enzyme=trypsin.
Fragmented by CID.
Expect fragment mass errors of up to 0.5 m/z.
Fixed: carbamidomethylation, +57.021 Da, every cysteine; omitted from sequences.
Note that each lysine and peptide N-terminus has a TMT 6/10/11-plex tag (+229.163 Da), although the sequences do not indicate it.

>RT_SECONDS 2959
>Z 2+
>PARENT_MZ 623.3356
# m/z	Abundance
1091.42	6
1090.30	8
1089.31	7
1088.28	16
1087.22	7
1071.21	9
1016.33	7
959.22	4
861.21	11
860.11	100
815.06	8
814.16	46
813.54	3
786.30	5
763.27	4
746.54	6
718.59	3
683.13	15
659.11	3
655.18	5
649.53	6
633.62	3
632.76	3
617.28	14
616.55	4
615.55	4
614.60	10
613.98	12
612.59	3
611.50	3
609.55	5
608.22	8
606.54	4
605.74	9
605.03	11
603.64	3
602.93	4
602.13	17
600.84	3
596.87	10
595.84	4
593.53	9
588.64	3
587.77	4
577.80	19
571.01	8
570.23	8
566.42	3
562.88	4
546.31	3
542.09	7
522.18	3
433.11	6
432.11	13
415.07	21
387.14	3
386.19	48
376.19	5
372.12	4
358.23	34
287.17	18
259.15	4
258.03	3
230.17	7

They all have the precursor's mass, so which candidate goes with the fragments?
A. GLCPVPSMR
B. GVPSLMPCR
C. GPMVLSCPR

Answer: B

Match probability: 0.99
Peak identities:
860.11: y7
386.19: b2
814.16: b6
358.23: a2
415.07: y3-NH3
287.17: b1
683.13: b5
432.11: y3
613.98: parent-H2O²⁺
861.21: y7 13C
1071.21: b8
570.23: b4
815.06: b6 13C
786.30: a6
259.15: a1
959.22: y8
763.27: y6
659.11: y5-NH3
387.14: b2 13C